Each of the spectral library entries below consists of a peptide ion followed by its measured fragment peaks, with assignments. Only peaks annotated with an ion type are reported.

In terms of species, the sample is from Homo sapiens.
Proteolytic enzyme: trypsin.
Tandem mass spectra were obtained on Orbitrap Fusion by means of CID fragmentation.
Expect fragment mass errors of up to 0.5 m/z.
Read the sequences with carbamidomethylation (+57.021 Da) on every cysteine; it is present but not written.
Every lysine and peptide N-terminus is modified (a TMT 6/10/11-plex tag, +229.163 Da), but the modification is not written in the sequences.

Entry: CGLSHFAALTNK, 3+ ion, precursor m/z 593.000
376.31 12 (y_1);
377.35 3 (y_1 M+1);
392.95 18 (b_5^2);
466.55 26 (b_6^2);
473.39 8 (y_2-17);
474.53 2 (y_2-17 M+1);
490.32 16 (y_2);
491.30 5 (y_2 M+1);
502.04 50 (b_7^2);
537.59 100 (b_8^2);
573.30 4 (y_3-18);
574.32 4 (y_3-17);
584.85 22 (b_9-18^2);
587.10 9 (prec-18^3);
644.64 14 (b_10^2);
647.26 3 (b_4);
704.46 10 (y_4);
705.43 3 (y_4 M+1);
775.37 11 (y_5);
776.36 4 (y_5 M+1);
784.29 5 (b_5);
785.31 2 (b_5 M+1)
Probability correct: 98%

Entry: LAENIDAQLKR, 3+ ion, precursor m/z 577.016
343.31 3 (b_1);
414.27 5 (b_2);
423.05 100 (y_5^2);
542.44 31 (b_8^2);
628.42 3 (y_3-17);
657.37 4 (b_4);
694.22 13 (y_10^2);
770.37 2 (b_5);
777.96 14 (b_10^2);
885.29 23 (b_6);
886.46 17 (b_6 M+1)
Probability correct: 99%

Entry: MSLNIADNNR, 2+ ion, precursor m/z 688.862
333.30 7 (a_1);
361.23 12 (b_1);
386.21 13 (y_3-17);
403.27 69 (y_3);
404.21 6 (y_3 M+1);
430.29 10 (b_2-18);
448.31 13 (b_2);
518.20 5 (y_4);
533.36 5 (a_3);
543.34 9 (b_3-18);
561.30 12 (b_3);
589.29 10 (y_5);
680.21 54 (prec-18^2);
702.36 6 (y_6);
788.34 29 (b_5);
789.45 5 (b_5 M+1);
816.39 16 (y_7);
859.62 26 (b_6);
929.29 8 (y_8);
974.47 100 (b_7)
Probability correct: 99%

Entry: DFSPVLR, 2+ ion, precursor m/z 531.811
175.25 27 (y_1);
271.19 17 (y_2-17);
345.26 47 (b_1);
484.30 14 (y_4);
492.34 14 (b_2);
522.95 61 (prec-18^2);
561.35 18 (b_3-18);
571.33 14 (y_5);
579.27 34 (b_3);
718.27 85 (y_6);
775.27 100 (b_5);
776.40 20 (b_5 M+1);
888.38 62 (b_6);
889.57 14 (b_6 M+1)
Probability correct: 99%